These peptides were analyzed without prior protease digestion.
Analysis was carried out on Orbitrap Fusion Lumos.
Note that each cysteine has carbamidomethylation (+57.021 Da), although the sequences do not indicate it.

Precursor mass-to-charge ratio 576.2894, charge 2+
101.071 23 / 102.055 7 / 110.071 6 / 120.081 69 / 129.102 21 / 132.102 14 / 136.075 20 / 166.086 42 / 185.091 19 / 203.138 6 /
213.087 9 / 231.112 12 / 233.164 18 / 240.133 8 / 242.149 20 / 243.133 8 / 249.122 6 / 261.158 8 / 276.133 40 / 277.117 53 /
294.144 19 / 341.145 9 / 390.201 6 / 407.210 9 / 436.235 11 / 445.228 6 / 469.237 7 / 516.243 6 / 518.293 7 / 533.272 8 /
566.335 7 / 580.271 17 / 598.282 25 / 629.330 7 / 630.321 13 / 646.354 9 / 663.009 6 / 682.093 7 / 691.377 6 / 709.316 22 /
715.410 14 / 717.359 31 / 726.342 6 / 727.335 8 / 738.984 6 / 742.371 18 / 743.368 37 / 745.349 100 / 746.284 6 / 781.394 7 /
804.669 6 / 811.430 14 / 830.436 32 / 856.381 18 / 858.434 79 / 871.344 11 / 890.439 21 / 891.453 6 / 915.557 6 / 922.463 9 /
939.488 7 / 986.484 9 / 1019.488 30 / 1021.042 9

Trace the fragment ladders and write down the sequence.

Precursor neutral mass is 1150.564 Da (m/z 576.2894, charge state 2+).

With water plus a proton (19.018) as the starting point, the y ladder from the C-terminus reads:
y1 166.086: +147.068 = F
y2 294.144: +128.058 = Q
y ion 811.430: +517.286 = unidentified residues
y ion 939.488: +128.058 = Q
How far from the last y ion to MH+? 212.08 = maybe D + P; order not shown

b ladder, starting at 1.007 for a proton, read from the N-terminus:
b2 213.087: +212.080 = maybe D + P; order not shown
b3 341.145: +128.058 = Q
b4 469.237: +128.092 = K
b5 598.282: +129.045 = E
b6 745.349: +147.067 = F
b7 858.434: +113.085 = L/I
b8 986.484: +128.050 = Q
What remains between the final b ion and the whole peptide (MH+, less water)? 147.08 = F

Result: [gap 212.080]QKEFLQF, incomplete where a mass is shown. L stands for leucine or isoleucine, which have the same mass.

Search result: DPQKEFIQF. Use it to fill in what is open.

212.080: DP, 212.080 by calculation
Calculated mass 1150.566 Da; observed 1150.564 Da.

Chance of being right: 99%
Marked peaks: 166.086 = y1; 294.144 = y2; 811.430 = y6; 939.488 = y7; 213.087 = b2; 341.145 = b3; 469.237 = b4; 598.282 = b5; 745.349 = b6; 858.434 = b7; 986.484 = b8; 276.133 = y2-H2O; 277.117 = y2-NH3; 390.201 = y3-NH3; 922.463 = y7-NH3; 580.271 = b5-H2O; 727.335 = b6-H2O; 185.091 = a2; 717.359 = a6; 830.436 = a7; 233.164 = FI-CO internal; 242.149 = IQ internal; 261.158 = FI internal; 518.293 = KEFI internal; 533.272 = QKEF internal; 630.321 = PQKEF internal; 101.071 = Q immonium; 102.055 = E immonium; 120.081 = F immonium